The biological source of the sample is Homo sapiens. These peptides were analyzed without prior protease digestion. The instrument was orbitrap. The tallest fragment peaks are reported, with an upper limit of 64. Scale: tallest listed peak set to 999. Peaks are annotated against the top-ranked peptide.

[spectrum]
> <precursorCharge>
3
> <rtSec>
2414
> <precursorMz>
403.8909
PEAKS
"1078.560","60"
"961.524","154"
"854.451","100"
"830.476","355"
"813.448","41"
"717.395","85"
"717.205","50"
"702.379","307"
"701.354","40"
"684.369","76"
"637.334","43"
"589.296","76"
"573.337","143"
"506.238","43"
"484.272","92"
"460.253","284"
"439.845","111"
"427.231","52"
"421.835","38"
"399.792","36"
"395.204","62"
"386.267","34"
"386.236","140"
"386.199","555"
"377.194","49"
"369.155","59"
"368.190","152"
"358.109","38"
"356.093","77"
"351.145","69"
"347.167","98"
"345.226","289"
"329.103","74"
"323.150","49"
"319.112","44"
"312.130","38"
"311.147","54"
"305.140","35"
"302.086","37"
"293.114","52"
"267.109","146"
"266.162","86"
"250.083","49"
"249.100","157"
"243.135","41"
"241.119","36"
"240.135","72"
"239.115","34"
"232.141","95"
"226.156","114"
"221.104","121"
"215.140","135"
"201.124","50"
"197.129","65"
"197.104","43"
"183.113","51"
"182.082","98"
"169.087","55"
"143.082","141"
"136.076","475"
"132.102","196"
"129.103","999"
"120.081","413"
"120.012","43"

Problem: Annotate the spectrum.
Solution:
132.10 y1
345.23 y3
460.25 y4
573.34 y5
702.38 y6
830.48 y7
484.27 y8++
243.14 b2
637.33 b5
1078.56 b9
684.37 y6-H2O
813.45 y7-NH3
215.14 a2
377.19 EHK-H2O internal
395.20 EHK internal

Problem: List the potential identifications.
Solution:
- LEHKEIDGRL [0.99]

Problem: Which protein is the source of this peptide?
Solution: 26S proteasome regulatory subunit 10B (PSMC6, P62333), residues 17 to 26.

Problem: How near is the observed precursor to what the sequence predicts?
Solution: Theory gives m/z 403.8911; the error is then -0.4 ppm.

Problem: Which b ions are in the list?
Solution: b2, b5 and b9.

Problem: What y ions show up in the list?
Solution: y1, y3, y4, y5, y6, y7 and y8.